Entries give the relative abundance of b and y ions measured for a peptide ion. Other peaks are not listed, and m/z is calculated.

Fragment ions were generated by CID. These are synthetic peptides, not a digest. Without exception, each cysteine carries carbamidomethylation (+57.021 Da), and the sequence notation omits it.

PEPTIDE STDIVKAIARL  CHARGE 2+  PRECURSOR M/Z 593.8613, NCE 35
189.087 -- 2 b2+
288.203 -- 6 y2+
304.114 -- 30 b3+
336.232 -- 6 y6++
358.203 -- 1 b7++
359.240 -- 15 y3+
385.766 -- 2 y7++
417.198 -- 28 b4+
442.308 -- 21 y8++
472.324 -- 33 y4+
499.821 -- 38 y9++
516.266 -- 18 b5+
528.314 -- 55 b10++
543.361 -- 87 y5+
550.345 -- 6 y10++
644.361 -- 2 b6+
671.456 -- 100 y6+
715.398 -- 12 b7+
770.525 -- 70 y7+
828.483 -- 6 b8+
883.609 -- 7 y8+
899.520 -- 4 b9+
998.636 -- 8 y9+
1055.621 -- 1 b10+

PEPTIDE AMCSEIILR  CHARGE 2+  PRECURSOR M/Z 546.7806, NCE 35
175.119 -- 17 y1+
203.085 -- 10 b2+
257.689 -- 2 y4++
288.203 -- 31 y2+
322.211 -- 2 y5++
363.116 -- 20 b3+
365.727 -- 1 y6++
401.287 -- 25 y3+
445.742 -- 100 y7++
450.148 -- 4 b4+
511.262 -- 16 y8++
514.371 -- 37 y4+
579.190 -- 10 b5+
643.414 -- 14 y5+
692.274 -- 16 b6+
730.446 -- 49 y6+
805.358 -- 20 b7+
890.476 -- 62 y7+
918.442 -- 16 b8+

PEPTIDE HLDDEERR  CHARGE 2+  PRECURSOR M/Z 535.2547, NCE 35
175.119 -- 56 y1+
241.106 -- 8 b4++
251.150 -- 50 b2+
295.156 -- 10 y4++
305.627 -- 2 b5++
331.220 -- 83 y2+
352.670 -- 21 y5++
366.177 -- 67 b3+
370.148 -- 8 b6++
410.183 -- 46 y6++
448.199 -- 19 b7++
460.263 -- 38 y3+
466.725 -- 73 y7++
481.204 -- 100 b4+
589.305 -- 63 y4+
610.247 -- 21 b5+
704.332 -- 79 y5+
739.289 -- 94 b6+
819.359 -- 27 y6+
895.390 -- 83 b7+
932.443 -- 4 y7+

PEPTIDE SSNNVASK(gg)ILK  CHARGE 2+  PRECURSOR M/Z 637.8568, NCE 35
260.197 -- 6 y2+
289.114 -- 1 b3+
373.281 -- 7 y3+
403.157 -- 7 b4+
493.803 -- 2 y8++
502.226 -- 30 b5+
550.825 -- 16 y9++
573.263 -- 6 b6+
594.341 -- 6 y10++
615.419 -- 12 y4+
660.295 -- 1 b7+
702.451 -- 26 y5+
773.488 -- 100 y6+
872.556 -- 14 y7+
902.433 -- 4 b8+
986.599 -- 8 y8+
1015.517 -- 6 b9+
1100.642 -- 1 y9+
1128.601 -- 15 b10+

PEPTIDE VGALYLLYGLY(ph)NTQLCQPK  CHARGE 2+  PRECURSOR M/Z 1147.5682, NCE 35
372.224 -- 2 y3+
504.282 -- 3 b5+
532.255 -- 8 y4+
617.366 -- 6 b6+
645.339 -- 9 y5+
730.450 -- 16 b7+
773.397 -- 10 y6+
839.389 -- 1 y13++
874.445 -- 10 y7+
893.513 -- 30 b8+
895.931 -- 2 y14++
950.535 -- 9 b9+
977.463 -- 6 y15++
988.488 -- 19 y8+
1063.619 -- 20 b10+
1069.523 -- 1 y17++
1098.034 -- 2 y18++
1231.518 -- 44 y9+
1306.648 -- 14 b11+
1344.602 -- 13 y10+
1401.623 -- 100 y11+
1420.691 -- 5 b12+
1521.739 -- 5 b13+
1564.687 -- 48 y12+
1649.797 -- 8 b14+
1677.771 -- 15 y13+
1762.882 -- 9 b15+
1790.855 -- 9 y14+
1922.912 -- 5 b16+
1953.918 -- 2 y15+

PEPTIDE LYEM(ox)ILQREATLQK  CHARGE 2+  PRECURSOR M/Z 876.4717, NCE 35
388.255 -- 20 y3+
489.303 -- 40 y4+
560.340 -- 40 y5+
673.877 -- 100 y11++
682.848 -- 20 b11++
689.383 -- 20 y6+
738.398 -- 20 y12++
973.543 -- 40 y8+
1086.627 -- 40 y9+
1192.603 -- 40 b9+
1199.711 -- 40 y10+
1263.640 -- 60 b10+
1364.688 -- 40 b11+
1477.772 -- 80 b12+
1605.830 -- 20 b13+

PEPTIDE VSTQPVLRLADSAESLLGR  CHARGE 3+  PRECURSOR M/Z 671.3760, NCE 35
229.658 -- 3 y4++
232.140 -- 4 y2+
345.224 -- 8 y3+
416.214 -- 4 b4+
416.730 -- 1 y8++
441.264 -- 2 b8++
458.309 -- 5 y4+
474.243 -- 1 y9++
497.806 -- 2 b9++
513.267 -- 2 b5+
533.324 -- 10 b10++
545.341 -- 11 y5+
590.838 -- 5 b11++
612.335 -- 2 b6+
634.354 -- 4 b12++
644.354 -- 6 y12++
700.896 -- 1 y13++
725.419 -- 3 b7+
734.394 -- 9 b14++
745.420 -- 4 y7+
750.431 -- 3 y14++
777.910 -- 5 b15++
798.957 -- 100 y15++
832.452 -- 7 y8+
834.452 -- 7 b16++
862.986 -- 8 y16++
881.520 -- 2 b8+
890.994 -- 10 b17++
913.510 -- 13 y17++
919.505 -- 4 b18++
947.479 -- 8 y9+
957.026 -- 8 y18++
1018.516 -- 2 y10+

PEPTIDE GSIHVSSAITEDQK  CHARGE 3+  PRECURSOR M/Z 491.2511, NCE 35
258.145 -- 6 b3+
275.171 -- 11 y2+
310.648 -- 32 y5++
334.672 -- 1 b7++
367.190 -- 27 y6++
370.190 -- 19 b8++
390.198 -- 11 y3+
395.204 -- 2 b4+
402.709 -- 3 y7++
426.732 -- 69 b9++
446.225 -- 3 y8++
477.256 -- 38 b10++
519.241 -- 32 y4+
541.777 -- 5 b11++
581.304 -- 4 b6+
599.291 -- 9 b12++
620.289 -- 100 y5+
663.320 -- 8 b13++
664.346 -- 3 y12++
668.336 -- 3 b7+
733.373 -- 14 y6+
739.373 -- 46 b8+
852.457 -- 18 b9+

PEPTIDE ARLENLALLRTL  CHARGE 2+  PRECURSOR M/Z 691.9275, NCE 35
228.146 -- 11 b2+
233.150 -- 3 y2+
341.230 -- 3 b3+
384.722 -- 3 b7++
389.251 -- 14 y3+
441.264 -- 3 b8++
470.272 -- 39 b4+
502.335 -- 19 y4+
575.856 -- 100 b10++
578.358 -- 3 y10++
584.315 -- 36 b5+
615.419 -- 22 y5+
626.380 -- 39 b11++
656.409 -- 8 y11++
686.456 -- 22 y6+
697.399 -- 6 b6+
768.436 -- 33 b7+
799.540 -- 19 y7+
881.520 -- 50 b8+
913.583 -- 67 y8+
994.604 -- 36 b9+
1042.625 -- 22 y9+
1155.710 -- 42 y10+

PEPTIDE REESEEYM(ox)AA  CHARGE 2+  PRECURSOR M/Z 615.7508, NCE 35
308.127 -- 5 y3+
415.194 -- 1 b3+
462.191 -- 2 b7++
471.191 -- 7 y4+
502.226 -- 2 b4+
535.708 -- 42 b8++
571.227 -- 100 b9++
600.233 -- 4 y5+
631.268 -- 4 b5+
760.311 -- 10 b6+
923.374 -- 9 b7+
1070.410 -- 20 b8+

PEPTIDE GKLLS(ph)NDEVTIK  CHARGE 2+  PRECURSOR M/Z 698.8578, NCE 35
260.197 -- 27 y2+
299.208 -- 56 b3+
347.170 -- 4 b6++
361.245 -- 66 y3+
409.716 -- 4 y7++
412.292 -- 75 b4+
460.313 -- 66 y4+
469.205 -- 4 b8++
493.216 -- 9 y8++
518.739 -- 5 b9++
549.758 -- 5 y9++
569.263 -- 7 b10++
579.290 -- 8 b5+
589.356 -- 76 y5+
606.300 -- 22 y10++
625.805 -- 6 b11++
670.347 -- 50 y11++
704.383 -- 6 y6+
808.360 -- 38 b7+
818.425 -- 73 y7+
937.403 -- 21 b8+
985.424 -- 100 y8+
1036.471 -- 35 b9+
1098.508 -- 28 y9+
1137.519 -- 12 b10+
1211.592 -- 36 y10+
1250.603 -- 39 b11+